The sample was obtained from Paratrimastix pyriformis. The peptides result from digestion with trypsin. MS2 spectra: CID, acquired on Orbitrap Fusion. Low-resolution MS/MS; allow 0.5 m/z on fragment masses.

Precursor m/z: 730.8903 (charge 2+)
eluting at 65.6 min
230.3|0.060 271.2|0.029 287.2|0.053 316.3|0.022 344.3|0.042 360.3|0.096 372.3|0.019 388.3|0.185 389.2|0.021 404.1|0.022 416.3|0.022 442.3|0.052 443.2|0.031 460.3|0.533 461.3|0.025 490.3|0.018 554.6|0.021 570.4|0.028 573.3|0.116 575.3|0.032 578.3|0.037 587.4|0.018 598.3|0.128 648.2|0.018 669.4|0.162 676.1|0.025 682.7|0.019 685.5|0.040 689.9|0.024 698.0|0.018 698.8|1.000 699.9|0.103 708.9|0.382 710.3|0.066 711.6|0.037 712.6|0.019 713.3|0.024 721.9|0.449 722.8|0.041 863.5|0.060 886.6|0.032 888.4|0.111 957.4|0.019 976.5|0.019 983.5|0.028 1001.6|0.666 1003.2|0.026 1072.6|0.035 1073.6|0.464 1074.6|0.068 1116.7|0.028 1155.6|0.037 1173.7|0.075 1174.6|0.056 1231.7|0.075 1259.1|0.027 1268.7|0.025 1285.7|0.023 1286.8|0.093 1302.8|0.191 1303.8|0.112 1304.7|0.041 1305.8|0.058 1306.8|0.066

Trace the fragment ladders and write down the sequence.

The precursor ion at m/z 730.8903 carries charge 2+, so its neutral mass is 1459.766 Da.

y fragments, read from the C-terminus, starting with one water and one proton (19.018):
y(n) 460.3: +441.3 = an unresolved gap
y(n) 863.5: +403.2 = an unresolved gap
y(n) 976.5: +113.0 = L/I
y(n) 1073.6: +97.1 = P
Final y -> MH+: 387.2 = a gap, perhaps A + S, or G + T, after taking off the terminal +229.16

b series, N-terminal residue first, counted from a proton (1.007):
b1 287.2: +286.2 = G with the terminal +229.16
b2 388.3: +101.1 = T
b4 598.3: +210.0 = a gap, perhaps L/I + P
b6 886.6: +288.3 = a gap, perhaps C(+57.02) + Q
b7 1001.6: +115.0 = D
b8 1072.6: +71.0 = A
b9 1173.7: +101.1 = T
b10 1286.8: +113.1 = L/I
Difference between MH+ less water and the last b ion: 156.0 = R

These singly charged ions give only part of the sequence: [+229.1629]-GTPL<288.3>DATLR. L = Leu or Ile.

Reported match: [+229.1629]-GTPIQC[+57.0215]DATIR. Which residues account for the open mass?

288.3 Da is QC[+57.0215], whose residues add up to 288.089.
Peptide mass: 1459.766 Da (calculated).

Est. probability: 99%
Peak assignments:
- 271.2: y2-NH3
- 287.2: b1
- 360.3: a2
- 372.3: y3-NH3
- 388.3: b2
- 442.3: y4-H2O
- 460.3: y4
- 461.3: y4 isotope
- 570.4: a4
- 598.3: b4
- 721.9: prec-H2O++
- 863.5: y7
- 886.6: b6
- 976.5: y8
- 983.5: b7-H2O
- 1001.6: b7
- 1072.6: b8
- 1073.6: y9
- 1074.6: y9 isotope
- 1155.6: b9-H2O
- 1173.7: b9
- 1268.7: b10-H2O
- 1286.8: b10